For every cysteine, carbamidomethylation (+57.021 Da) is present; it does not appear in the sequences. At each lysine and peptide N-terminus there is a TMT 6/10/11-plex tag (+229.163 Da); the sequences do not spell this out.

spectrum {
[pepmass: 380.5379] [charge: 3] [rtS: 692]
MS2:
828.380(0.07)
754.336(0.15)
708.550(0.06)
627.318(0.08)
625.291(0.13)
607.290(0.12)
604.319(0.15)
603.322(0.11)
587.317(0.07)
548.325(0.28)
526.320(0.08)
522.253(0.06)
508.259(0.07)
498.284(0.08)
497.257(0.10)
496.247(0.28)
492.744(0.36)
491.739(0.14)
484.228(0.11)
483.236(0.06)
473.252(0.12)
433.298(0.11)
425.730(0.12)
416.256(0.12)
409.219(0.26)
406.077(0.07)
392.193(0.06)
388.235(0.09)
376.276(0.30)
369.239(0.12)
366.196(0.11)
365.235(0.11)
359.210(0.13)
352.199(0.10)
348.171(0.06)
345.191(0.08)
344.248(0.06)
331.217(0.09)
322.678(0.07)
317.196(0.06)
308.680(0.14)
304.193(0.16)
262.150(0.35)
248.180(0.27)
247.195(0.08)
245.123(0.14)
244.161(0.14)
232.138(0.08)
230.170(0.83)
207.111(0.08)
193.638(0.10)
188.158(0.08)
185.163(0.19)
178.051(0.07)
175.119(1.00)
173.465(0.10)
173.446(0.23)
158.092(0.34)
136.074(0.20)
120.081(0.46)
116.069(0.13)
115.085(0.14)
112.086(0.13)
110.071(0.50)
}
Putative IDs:
1. REESFSR (firm)
PTMs: only the fixed ones | Chemical formula: C45[13C]4H79N14[15N]O16 | Theoretical neutral mass: 1138.5934 Da | Precursor mass error: -1.3 ppm | Cleavages seen: 6 of 6 | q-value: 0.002 | Order taken from the database: none
Peak annotations:
- 112.086: Imm-R-NH3
- 120.081: Imm-F
- 158.092: y1-NH3
- 175.119: y1
- 193.638: b1++
- 230.170: whole tag
- 245.123: y2-NH3
- 262.150: y2
- 322.678: b3++
- 366.196: b4++
- 392.193: y3-NH3
- 409.219: y3
- 496.247: y4
- 498.284: b2-NH3
- 607.290: y5-H2O
- 625.291: y5
- 627.318: b3-NH3
- 754.336: y6

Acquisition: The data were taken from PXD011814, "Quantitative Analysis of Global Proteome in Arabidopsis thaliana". Origin (species): Arabidopsis thaliana. Sample details: material: seedling. Proteolysis: trypsin. These are HCD spectra acquired on Q Exactive.